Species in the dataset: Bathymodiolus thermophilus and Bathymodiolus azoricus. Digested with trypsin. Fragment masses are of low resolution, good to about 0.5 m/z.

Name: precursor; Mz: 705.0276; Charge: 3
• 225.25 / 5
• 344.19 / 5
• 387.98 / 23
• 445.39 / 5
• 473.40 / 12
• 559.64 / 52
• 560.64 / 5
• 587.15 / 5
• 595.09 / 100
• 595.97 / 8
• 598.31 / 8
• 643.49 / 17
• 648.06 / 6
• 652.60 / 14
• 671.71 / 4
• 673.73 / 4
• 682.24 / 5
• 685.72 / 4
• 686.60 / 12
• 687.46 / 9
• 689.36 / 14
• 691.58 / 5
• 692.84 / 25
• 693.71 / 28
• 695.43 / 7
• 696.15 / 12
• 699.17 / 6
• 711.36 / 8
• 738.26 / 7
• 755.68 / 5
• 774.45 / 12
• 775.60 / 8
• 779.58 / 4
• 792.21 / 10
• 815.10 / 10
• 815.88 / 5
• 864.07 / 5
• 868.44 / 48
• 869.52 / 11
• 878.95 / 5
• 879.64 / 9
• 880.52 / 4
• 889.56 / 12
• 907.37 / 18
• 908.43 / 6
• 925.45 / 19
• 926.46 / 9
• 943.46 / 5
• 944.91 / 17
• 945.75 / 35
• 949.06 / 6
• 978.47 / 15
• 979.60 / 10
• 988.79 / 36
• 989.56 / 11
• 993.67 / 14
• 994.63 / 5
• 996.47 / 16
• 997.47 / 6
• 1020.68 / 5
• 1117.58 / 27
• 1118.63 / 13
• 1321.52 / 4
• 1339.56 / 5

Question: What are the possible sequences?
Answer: HSMELLVDAPMDMGLGIKR - 0.99

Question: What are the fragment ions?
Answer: 595.09 = y11++, 559.64 = y10++, 988.79 = y18++, 1117.58 = y10, 692.84 = y13-H2O++, 387.98 = y7++, 925.45 = b8, 907.37 = b8-H2O, 944.91 = y17++, 643.49 = y6, 996.47 = b9, 978.47 = b9-H2O, 652.60 = y12++, 1118.63 = y10 M+1, 774.45 = y7, 473.40 = y4, 889.56 = y8, 979.60 = b9-H2O M+1, 815.10 = y15++, 879.64 = y16++, 926.46 = b8 M+1, 598.31 = b5, 775.60 = y7 M+1, 711.36 = b6, 908.43 = b8-H2O M+1, 997.47 = b9 M+1, 699.17 = precursor-H2O+++, 225.25 = b2, 1339.56 = b12, 1020.68 = y9, 445.39 = y8++, 1321.52 = b12-H2O

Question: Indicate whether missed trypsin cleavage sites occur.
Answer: The missed-cleavage count is 1, with no cut after K18.

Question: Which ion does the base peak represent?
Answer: For m/z 595.09, the assignment is y11++: the last 11 residues (APMDMGLGIKR), charge 2+.

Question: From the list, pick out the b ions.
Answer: b2, b5, b6, b8, b9 and b12.